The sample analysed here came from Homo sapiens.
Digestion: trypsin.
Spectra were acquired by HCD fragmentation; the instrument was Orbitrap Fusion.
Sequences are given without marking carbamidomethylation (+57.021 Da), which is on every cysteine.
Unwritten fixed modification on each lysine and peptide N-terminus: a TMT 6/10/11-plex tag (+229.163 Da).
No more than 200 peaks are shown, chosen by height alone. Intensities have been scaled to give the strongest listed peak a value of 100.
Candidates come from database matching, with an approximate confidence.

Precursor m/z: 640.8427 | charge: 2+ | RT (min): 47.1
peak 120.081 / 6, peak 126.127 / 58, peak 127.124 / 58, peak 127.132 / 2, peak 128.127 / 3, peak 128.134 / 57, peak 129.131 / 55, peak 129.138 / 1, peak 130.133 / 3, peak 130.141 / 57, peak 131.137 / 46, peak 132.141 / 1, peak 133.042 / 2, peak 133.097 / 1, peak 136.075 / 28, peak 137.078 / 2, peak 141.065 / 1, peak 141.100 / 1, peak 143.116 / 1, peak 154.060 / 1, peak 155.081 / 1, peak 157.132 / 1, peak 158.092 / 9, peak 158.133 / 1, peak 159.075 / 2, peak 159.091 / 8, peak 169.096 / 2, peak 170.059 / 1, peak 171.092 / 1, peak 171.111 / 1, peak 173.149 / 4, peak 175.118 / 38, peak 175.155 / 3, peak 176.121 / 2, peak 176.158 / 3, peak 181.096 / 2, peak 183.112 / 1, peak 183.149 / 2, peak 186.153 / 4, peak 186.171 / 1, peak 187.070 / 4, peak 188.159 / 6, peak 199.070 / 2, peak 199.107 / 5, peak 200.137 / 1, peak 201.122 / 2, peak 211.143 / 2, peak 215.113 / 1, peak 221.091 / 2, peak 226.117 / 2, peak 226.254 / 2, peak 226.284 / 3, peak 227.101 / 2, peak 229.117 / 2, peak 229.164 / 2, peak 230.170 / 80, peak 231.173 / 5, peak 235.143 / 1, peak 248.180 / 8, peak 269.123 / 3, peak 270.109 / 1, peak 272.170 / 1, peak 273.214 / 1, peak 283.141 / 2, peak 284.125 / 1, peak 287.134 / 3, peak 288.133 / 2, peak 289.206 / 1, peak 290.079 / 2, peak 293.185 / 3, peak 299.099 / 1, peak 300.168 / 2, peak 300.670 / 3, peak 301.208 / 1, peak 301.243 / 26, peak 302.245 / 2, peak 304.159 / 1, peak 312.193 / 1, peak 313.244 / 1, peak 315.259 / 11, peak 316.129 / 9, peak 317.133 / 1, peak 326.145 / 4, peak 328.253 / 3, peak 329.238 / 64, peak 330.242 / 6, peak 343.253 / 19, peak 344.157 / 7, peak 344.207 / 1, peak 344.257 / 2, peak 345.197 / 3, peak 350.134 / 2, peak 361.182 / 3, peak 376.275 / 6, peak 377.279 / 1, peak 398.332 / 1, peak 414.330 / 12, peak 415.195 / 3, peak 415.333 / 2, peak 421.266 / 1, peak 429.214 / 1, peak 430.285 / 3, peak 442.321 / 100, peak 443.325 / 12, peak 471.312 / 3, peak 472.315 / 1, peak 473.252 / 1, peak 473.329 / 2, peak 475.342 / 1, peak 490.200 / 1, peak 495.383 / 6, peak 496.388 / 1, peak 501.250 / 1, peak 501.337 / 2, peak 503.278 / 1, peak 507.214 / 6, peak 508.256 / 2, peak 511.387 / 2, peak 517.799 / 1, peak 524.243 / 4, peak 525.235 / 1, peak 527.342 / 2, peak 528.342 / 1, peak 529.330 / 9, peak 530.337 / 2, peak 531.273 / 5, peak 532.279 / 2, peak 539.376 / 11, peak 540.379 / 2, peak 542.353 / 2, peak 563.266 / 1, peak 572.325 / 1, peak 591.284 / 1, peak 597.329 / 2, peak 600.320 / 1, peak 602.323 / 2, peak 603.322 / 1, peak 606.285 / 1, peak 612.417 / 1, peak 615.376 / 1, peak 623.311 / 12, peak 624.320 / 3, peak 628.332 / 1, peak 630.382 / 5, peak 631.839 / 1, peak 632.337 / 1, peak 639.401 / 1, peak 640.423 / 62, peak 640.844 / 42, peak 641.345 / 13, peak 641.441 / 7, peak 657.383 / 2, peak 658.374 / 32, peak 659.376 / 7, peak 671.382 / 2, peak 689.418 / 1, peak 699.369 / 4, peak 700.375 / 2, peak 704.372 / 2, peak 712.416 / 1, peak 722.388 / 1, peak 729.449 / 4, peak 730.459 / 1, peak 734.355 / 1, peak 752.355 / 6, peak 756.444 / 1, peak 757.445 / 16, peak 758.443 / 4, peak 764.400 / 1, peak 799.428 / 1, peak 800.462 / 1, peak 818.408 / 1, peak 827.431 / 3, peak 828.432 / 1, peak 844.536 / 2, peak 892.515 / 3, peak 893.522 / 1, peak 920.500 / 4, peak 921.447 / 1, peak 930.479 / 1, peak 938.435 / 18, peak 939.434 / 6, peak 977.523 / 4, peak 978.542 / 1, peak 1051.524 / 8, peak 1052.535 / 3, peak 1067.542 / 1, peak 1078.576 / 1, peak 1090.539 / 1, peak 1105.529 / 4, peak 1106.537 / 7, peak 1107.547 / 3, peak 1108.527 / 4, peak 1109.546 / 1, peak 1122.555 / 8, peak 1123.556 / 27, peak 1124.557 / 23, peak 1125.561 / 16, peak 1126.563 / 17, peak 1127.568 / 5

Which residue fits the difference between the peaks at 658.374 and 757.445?
The residue matching the gap of 99.071 is valine (V), residue mass 99.068.

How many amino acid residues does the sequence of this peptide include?
8 residues in total.

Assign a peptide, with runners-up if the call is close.
LWEVYGER 0.99

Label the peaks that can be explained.
126.13 (tag reporter) | 127.12 (tag reporter) | 127.13 (tag reporter) | 128.13 (tag reporter) | 128.13 (tag reporter) | 129.13 (tag reporter) | 129.14 (tag reporter) | 130.13 (tag reporter) | 130.14 (tag reporter) | 131.14 (tag reporter) | 132.14 (tag reporter iso1) | 136.08 (Imm-Y) | 137.08 (Imm-Y iso1) | 158.09 (y1-NH3) | 159.09 (Imm-W) | 175.12 (y1) | 176.12 (y1 iso1) | 230.17 (cleaved tag) | 231.17 (cleaved tag iso1) | 287.13 (y2-NH3) | 304.16 (y2) | 315.26 (a1) | 343.25 (b1) | 344.16 (y3-NH3) | 344.26 (b1 iso1) | 350.13 (int YGE) | 361.18 (y3) | 415.20 (int WEV) | 501.34 (a2) | 507.21 (y4-NH3) | 524.24 (y4) | 529.33 (b2) | 530.34 (b2 iso1) | 606.29 (y5-NH3) | 623.31 (y5) | 630.38 (a3) | 631.84 (precursor-H2O²⁺) | 632.34 (precursor-NH3²⁺) | 640.84 (precursor²⁺) | 641.35 (precursor²⁺ iso1) | 658.37 (b3) | 659.38 (b3 iso1) | 729.45 (a4) | 734.36 (y6-H2O) | 752.36 (y6) | 757.45 (b4) | 758.44 (b4 iso1) | 892.52 (a5) | 893.52 (a5 iso1) | 920.50 (b5) | 938.44 (y7) | 939.43 (y7 iso1) | 977.52 (b6)

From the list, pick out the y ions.
y1, y2, y3, y4, y5, y6 and y7.

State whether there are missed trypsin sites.
No, none.